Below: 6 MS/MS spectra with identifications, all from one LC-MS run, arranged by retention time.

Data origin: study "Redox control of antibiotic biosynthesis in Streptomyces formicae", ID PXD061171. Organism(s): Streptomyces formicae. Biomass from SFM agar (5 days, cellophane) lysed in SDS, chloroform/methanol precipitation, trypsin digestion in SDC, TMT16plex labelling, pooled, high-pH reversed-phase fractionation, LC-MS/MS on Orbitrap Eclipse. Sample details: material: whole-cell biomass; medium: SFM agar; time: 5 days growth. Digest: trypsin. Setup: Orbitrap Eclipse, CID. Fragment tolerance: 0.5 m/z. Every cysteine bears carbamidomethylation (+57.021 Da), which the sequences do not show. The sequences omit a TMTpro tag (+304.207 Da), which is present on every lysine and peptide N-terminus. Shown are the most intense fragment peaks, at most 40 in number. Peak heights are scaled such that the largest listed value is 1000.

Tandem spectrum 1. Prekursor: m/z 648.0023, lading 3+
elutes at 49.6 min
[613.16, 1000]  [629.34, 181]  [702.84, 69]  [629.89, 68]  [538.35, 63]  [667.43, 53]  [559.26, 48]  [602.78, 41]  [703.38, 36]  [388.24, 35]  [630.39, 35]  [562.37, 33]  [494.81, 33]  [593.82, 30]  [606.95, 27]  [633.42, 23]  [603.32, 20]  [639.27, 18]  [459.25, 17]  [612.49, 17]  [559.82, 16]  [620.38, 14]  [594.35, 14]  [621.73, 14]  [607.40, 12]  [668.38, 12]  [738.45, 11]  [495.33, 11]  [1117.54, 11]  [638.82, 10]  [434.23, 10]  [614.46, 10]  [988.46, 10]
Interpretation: EPAEDAAESAEKS
How sure: probable, 90%
Modifications: only the fixed ones
Monoisotopic mass: 1940.9824 Da
Error: +1.4 ppm
Matched intensity: 77%
Stretches of unproven order: E1-A7
Peaks accounted for:
[613.16, 1000] [b(12)+++]  [629.34, 181] [b(10)-H2O++]  [702.84, 69] [b(11)++]  [629.89, 68] [?]  [538.35, 63] [y(2)+]  [667.43, 53] [y(3)+]  [559.26, 48] [b(8)++]  [602.78, 41] [b(9)++]  [703.38, 36] [?]  [388.24, 35] [?]  [630.39, 35] [?]  [562.37, 33] [?]  [494.81, 33] [b(7)++]  [593.82, 30] [b(9)-H2O++]  [606.95, 27] [?]  [633.42, 23] [?]  [603.32, 20] [?]  [639.27, 18] [?]  [459.25, 17] [?]  [612.49, 17] [?]  [559.82, 16] [?]  [620.38, 14] [?]  [594.35, 14] [?]  [621.73, 14] [?]  [607.40, 12] [?]  [668.38, 12] [y(3)+ M+1]  [738.45, 11] [?]  [495.33, 11] [?]  [1117.54, 11] [b(8)+]  [638.82, 10] [?]  [434.23, 10] [?]  [614.46, 10] [?]  [988.46, 10] [?]

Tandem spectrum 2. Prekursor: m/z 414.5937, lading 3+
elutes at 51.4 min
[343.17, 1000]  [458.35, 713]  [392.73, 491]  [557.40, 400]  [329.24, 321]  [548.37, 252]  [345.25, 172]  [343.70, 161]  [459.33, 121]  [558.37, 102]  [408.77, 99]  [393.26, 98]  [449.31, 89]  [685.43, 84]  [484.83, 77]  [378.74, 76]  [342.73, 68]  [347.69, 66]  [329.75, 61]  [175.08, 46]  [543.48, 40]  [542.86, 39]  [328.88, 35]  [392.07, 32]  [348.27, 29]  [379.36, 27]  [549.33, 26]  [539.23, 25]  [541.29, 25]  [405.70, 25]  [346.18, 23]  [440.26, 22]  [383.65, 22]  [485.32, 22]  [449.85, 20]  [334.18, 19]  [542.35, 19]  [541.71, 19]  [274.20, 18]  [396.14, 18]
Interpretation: VSGHVLAVR
How sure: secure, 99%
Modifications: only the fixed ones
Monoisotopic mass: 1240.7576 Da
Error: +1.3 ppm
Matched intensity: 75%
Stretches of unproven order: V1-G3
Peaks accounted for:
[343.17, 1000] [b(4)++]  [458.35, 713] [y(4)+]  [392.73, 491] [b(5)++]  [557.40, 400] [y(5)+]  [329.24, 321] [?]  [548.37, 252] [b(3)+]  [345.25, 172] [y(3)+]  [343.70, 161] [?]  [459.33, 121] [y(4)+ M+1]  [558.37, 102] [y(5)+ M+1]  [408.77, 99] [p-H2O+++]  [393.26, 98] [?]  [449.31, 89] [b(6)++]  [685.43, 84] [b(4)+]  [484.83, 77] [b(7)++]  [378.74, 76] [?]  [342.73, 68] [?]  [347.69, 66] [y(6)++]  [329.75, 61] [?]  [175.08, 46] [y(1)+]  [543.48, 40] [?]  [542.86, 39] [?]  [328.88, 35] [?]  [392.07, 32] [?]  [348.27, 29] [?]  [379.36, 27] [?]  [549.33, 26] [b(3)+ M+1]  [539.23, 25] [?]  [541.29, 25] [?]  [405.70, 25] [?]  [346.18, 23] [?]  [440.26, 22] [?]  [383.65, 22] [?]  [485.32, 22] [?]  [449.85, 20] [?]  [334.18, 19] [?]  [542.35, 19] [?]  [541.71, 19] [?]  [274.20, 18] [y(2)+]  [396.14, 18] [?]

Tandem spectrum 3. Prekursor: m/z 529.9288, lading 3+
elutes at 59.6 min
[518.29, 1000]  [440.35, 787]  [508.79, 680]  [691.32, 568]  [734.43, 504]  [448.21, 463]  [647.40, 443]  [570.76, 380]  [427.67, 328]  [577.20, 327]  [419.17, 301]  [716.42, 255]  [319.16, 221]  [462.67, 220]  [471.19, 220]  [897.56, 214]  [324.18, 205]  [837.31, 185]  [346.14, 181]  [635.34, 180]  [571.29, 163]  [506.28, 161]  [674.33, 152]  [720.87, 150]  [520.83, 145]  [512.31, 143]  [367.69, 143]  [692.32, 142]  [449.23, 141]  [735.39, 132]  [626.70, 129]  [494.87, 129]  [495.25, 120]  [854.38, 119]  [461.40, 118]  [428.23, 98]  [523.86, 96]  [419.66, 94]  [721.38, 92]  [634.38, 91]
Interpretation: VGWSYNEESGR
How sure: secure, 99%
Modifications: only the fixed ones
Monoisotopic mass: 1586.7650 Da
Error: -0.3 ppm
Matched intensity: 59%
Stretches of unproven order: V1-G2, S9-R11
Peaks accounted for:
[518.29, 1000] [?]  [440.35, 787] [b(5)-H2O++]  [508.79, 680] [?]  [691.32, 568] [y(6)+]  [734.43, 504] [b(4)+]  [448.21, 463] [y(4)+]  [647.40, 443] [b(3)+]  [570.76, 380] [b(7)++]  [427.67, 328] [y(7)++]  [577.20, 327] [y(5)+]  [419.17, 301] [?]  [716.42, 255] [b(4)-H2O+]  [319.16, 221] [y(3)+]  [462.67, 220] [?]  [471.19, 220] [y(8)++]  [897.56, 214] [b(5)+]  [324.18, 205] [?]  [837.31, 185] [y(7)-NH3+]  [346.14, 181] [y(6)++]  [635.34, 180] [b(8)++]  [571.29, 163] [?]  [506.28, 161] [b(6)++]  [674.33, 152] [y(6)-NH3+]  [720.87, 150] [?]  [520.83, 145] [?]  [512.31, 143] [?]  [367.69, 143] [?]  [692.32, 142] [y(6)+ M+1]  [449.23, 141] [?]  [735.39, 132] [b(4)+ M+1]  [626.70, 129] [?]  [494.87, 129] [?]  [495.25, 120] [?]  [854.38, 119] [y(7)+]  [461.40, 118] [b(2)+]  [428.23, 98] [?]  [523.86, 96] [?]  [419.66, 94] [?]  [721.38, 92] [?]  [634.38, 91] [?]

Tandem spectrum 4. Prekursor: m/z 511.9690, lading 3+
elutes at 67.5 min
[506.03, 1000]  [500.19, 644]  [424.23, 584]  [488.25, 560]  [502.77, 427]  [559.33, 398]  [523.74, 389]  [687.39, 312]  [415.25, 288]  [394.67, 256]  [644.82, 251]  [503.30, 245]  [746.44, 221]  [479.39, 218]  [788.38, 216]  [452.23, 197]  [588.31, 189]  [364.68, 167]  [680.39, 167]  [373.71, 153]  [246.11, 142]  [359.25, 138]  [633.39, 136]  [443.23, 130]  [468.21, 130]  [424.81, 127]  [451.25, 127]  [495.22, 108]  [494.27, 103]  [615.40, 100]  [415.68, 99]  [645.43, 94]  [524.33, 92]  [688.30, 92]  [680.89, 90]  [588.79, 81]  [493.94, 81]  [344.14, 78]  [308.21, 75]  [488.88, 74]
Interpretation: LAGSLTQAEIAR
How sure: secure, 99%
Modifications: only the fixed ones
Monoisotopic mass: 1532.8847 Da
Error: +0.3 ppm
Matched intensity: 66%
Stretches of unproven order: L1-G3
Peaks accounted for:
[506.03, 1000] [p-H2O+++]  [500.19, 644] [?]  [424.23, 584] [b(6)++]  [488.25, 560] [y(4)+]  [502.77, 427] [?]  [559.33, 398] [y(5)+]  [523.74, 389] [b(8)++ or y(10)++]  [687.39, 312] [y(6)+]  [415.25, 288] [b(6)-H2O++]  [394.67, 256] [y(7)++]  [644.82, 251] [b(10)++]  [503.30, 245] [?]  [746.44, 221] [b(5)+]  [479.39, 218] [b(7)-H2O++]  [788.38, 216] [y(7)+]  [452.23, 197] [?]  [588.31, 189] [b(9)++]  [364.68, 167] [?]  [680.39, 167] [b(11)++]  [373.71, 153] [?]  [246.11, 142] [y(2)+]  [359.25, 138] [y(3)+]  [633.39, 136] [b(4)+]  [443.23, 130] [?]  [468.21, 130] [?]  [424.81, 127] [?]  [451.25, 127] [y(8)++]  [495.22, 108] [y(9)++]  [494.27, 103] [?]  [615.40, 100] [b(4)-H2O+]  [415.68, 99] [?]  [645.43, 94] [?]  [524.33, 92] [?]  [688.30, 92] [y(6)+ M+1]  [680.89, 90] [?]  [588.79, 81] [?]  [493.94, 81] [?]  [344.14, 78] [y(6)++]  [308.21, 75] [?]  [488.88, 74] [?]

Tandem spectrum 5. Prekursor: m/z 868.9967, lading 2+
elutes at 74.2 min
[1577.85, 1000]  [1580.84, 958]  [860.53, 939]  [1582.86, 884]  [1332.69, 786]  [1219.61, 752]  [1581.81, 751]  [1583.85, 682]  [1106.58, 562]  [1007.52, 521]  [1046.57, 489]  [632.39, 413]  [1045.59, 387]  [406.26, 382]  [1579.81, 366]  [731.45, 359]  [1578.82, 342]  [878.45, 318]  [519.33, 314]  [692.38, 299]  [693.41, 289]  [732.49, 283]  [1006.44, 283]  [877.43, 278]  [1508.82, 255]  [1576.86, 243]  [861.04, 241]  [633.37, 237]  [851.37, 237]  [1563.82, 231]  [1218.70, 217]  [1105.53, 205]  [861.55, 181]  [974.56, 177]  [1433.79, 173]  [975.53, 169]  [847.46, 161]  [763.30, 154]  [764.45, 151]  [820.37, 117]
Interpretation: TILVENAPSGYLR
How sure: secure, 99%
Modifications: only the fixed ones
Monoisotopic mass: 1735.9793 Da
Error: -0.3 ppm
Matched intensity: 22%
Stretches of unproven order: P8-R13
Peaks accounted for:
[1577.85, 1000] [?]  [1580.84, 958] [?]  [860.53, 939] [?]  [1582.86, 884] [?]  [1332.69, 786] [?]  [1219.61, 752] [?]  [1581.81, 751] [?]  [1583.85, 682] [?]  [1106.58, 562] [?]  [1007.52, 521] [?]  [1046.57, 489] [?]  [632.39, 413] [b(3)+]  [1045.59, 387] [b(7)+]  [406.26, 382] [b(1)+]  [1579.81, 366] [?]  [731.45, 359] [b(4)+]  [1578.82, 342] [?]  [878.45, 318] [?]  [519.33, 314] [b(2)+]  [692.38, 299] [y(6)+]  [693.41, 289] [?]  [732.49, 283] [?]  [1006.44, 283] [y(9)+]  [877.43, 278] [y(8)+]  [1508.82, 255] [?]  [1576.86, 243] [?]  [861.04, 241] [?]  [633.37, 237] [?]  [851.37, 237] [?]  [1563.82, 231] [?]  [1218.70, 217] [y(11)+]  [1105.53, 205] [y(10)+]  [861.55, 181] [?]  [974.56, 177] [b(6)+]  [1433.79, 173] [?]  [975.53, 169] [?]  [847.46, 161] [?]  [763.30, 154] [y(7)+]  [764.45, 151] [?]  [820.37, 117] [?]

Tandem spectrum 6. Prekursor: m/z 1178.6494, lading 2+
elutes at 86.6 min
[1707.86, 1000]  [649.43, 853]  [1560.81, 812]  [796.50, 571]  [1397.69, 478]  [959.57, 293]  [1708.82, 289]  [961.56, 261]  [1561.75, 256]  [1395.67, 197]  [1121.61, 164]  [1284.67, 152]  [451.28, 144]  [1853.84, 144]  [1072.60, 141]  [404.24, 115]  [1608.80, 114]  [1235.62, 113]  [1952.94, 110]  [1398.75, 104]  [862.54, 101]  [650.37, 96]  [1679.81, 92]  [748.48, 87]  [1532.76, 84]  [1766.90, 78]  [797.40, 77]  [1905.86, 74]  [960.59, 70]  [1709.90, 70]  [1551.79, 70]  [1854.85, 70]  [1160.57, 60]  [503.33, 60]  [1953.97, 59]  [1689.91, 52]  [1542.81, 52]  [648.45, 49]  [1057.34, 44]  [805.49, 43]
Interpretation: VVSGTGGVCYLYFPTK
How sure: secure, 99%
Modifications: only the fixed ones
Monoisotopic mass: 2355.2794 Da
Error: +2.1 ppm
Matched intensity: 97%
Stretches of unproven order: G4-T5, P14-T15
Peaks accounted for:
[1707.86, 1000] [b(13)+]  [649.43, 853] [y(3)+]  [1560.81, 812] [b(12)+]  [796.50, 571] [y(4)+]  [1397.69, 478] [b(11)+]  [959.57, 293] [y(5)+]  [1708.82, 289] [b(13)+ M+1]  [961.56, 261] [b(8)+]  [1561.75, 256] [b(12)+ M+1]  [1395.67, 197] [y(8)+]  [1121.61, 164] [b(9)+]  [1284.67, 152] [b(10)+]  [451.28, 144] [y(1)+]  [1853.84, 144] [y(14)+]  [1072.60, 141] [y(6)+]  [404.24, 115] [b(1)+]  [1608.80, 114] [y(11)+]  [1235.62, 113] [y(7)+]  [1952.94, 110] [y(15)+]  [1398.75, 104] [b(11)+ M+1]  [862.54, 101] [b(7)+]  [650.37, 96] [y(3)+ M+1]  [1679.81, 92] [a(13)+]  [748.48, 87] [b(5)+]  [1532.76, 84] [a(12)+]  [1766.90, 78] [y(13)+]  [797.40, 77] [y(4)+ M+1]  [1905.86, 74] [b(15)+]  [960.59, 70] [y(5)+ M+1]  [1709.90, 70] [?]  [1551.79, 70] [y(10)+]  [1854.85, 70] [y(14)+ M+1]  [1160.57, 60] [?]  [503.33, 60] [b(2)+]  [1953.97, 59] [y(15)+ M+1]  [1689.91, 52] [b(13)-H2O+]  [1542.81, 52] [b(12)-H2O+]  [648.45, 49] [?]  [1057.34, 44] [?]  [805.49, 43] [b(6)+]